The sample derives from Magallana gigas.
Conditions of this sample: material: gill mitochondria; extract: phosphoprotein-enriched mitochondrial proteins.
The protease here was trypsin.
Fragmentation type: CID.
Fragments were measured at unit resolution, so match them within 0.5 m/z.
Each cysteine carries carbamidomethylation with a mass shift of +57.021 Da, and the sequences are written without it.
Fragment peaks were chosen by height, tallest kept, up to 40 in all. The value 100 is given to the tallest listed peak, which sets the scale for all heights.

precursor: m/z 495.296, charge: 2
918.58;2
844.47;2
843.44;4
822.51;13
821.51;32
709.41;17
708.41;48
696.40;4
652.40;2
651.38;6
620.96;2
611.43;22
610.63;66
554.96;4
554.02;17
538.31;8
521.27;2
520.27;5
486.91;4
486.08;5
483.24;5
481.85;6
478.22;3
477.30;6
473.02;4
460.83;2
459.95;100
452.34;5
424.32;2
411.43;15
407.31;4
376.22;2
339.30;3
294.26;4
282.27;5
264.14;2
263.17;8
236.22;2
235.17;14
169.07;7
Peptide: APIGLMLFK
Estimated probability: 0.99
Modifications: none
Cleavages seen: 8 of 8
Observed mass: 988.577 Da
Peak identities: y2 = 294.26 | y3 = 407.31 | y4 = 538.31 | y5 = 651.38 | y6 = 708.41 | y7 = 821.51 | y7(2+) = 411.43 | y8 = 918.58 | y8(2+) = 459.95 | b2 = 169.07 | b3 = 282.27 | b4 = 339.30 | b5 = 452.34 | b7 = 696.40 | b8 = 843.44 | y4-H2O = 520.27 | a5 = 424.32 | y5 iso1 = 652.40 | y6 iso1 = 709.41 | y7 iso1 = 822.51 | b8 iso1 = 844.47